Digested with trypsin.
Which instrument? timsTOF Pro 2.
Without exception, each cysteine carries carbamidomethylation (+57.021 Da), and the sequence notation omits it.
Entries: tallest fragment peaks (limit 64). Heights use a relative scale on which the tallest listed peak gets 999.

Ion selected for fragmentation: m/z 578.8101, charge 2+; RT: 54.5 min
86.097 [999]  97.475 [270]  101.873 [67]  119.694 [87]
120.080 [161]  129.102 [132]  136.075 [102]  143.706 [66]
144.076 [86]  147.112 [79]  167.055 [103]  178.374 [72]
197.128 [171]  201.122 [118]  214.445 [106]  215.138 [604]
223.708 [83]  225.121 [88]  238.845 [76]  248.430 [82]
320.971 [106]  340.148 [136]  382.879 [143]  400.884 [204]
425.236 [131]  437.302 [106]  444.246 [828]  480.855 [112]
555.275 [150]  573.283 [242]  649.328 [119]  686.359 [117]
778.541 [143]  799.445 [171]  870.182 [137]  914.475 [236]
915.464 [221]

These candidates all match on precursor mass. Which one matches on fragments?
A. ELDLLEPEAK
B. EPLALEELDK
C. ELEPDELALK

Choose A, ELDLLEPEAK. Totals of matched b and y ions: 6 for A, 1 for B and 2 for C.

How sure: 99%
Assignments: 86.10: imm L/I, 444.25: y4, 215.14: a2, 573.28: y5, 914.48: y8, 799.45: y7, 555.28: y5-H2O, 340.15: b3-H2O, 129.10: y1-H2O, 201.12: y2-NH3, 686.36: y6, 225.12: b2-H2O, 147.11: y1